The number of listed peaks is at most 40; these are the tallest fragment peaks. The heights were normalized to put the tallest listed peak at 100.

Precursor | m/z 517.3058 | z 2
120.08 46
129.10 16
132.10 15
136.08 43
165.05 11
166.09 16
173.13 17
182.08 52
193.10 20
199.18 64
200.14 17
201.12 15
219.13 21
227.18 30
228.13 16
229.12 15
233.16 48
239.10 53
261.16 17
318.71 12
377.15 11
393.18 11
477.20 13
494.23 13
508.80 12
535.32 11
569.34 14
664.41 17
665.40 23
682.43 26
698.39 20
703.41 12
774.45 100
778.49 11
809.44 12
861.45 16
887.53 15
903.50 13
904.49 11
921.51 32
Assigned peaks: 136.08 -> imm Y, 182.08 -> y(1), 239.10 -> y(2), 508.80 -> precursor-NH3²⁺, 569.34 -> b(5), 664.41 -> b(6)-H2O, 665.40 -> b(6)-NH3, 682.43 -> b(6), 778.49 -> b(7)-NH3
Matches:
1. QLKAQILGY, very strong
Elemental formula: C48H80N12O13; Monoisotopic mass: 1032.5968 Da; Precursor mass error: +0.3 ppm; Bond coverage: 4 of 8; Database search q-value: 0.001

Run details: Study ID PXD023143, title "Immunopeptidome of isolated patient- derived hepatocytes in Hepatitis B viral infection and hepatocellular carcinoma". Organism(s): Homo sapiens. Experimental condition: extract: HLA-I bound peptides (immunoprecipitation). The analysis was done without digesting the sample with a protease. Instrument: Orbitrap Fusion Lumos, HCD.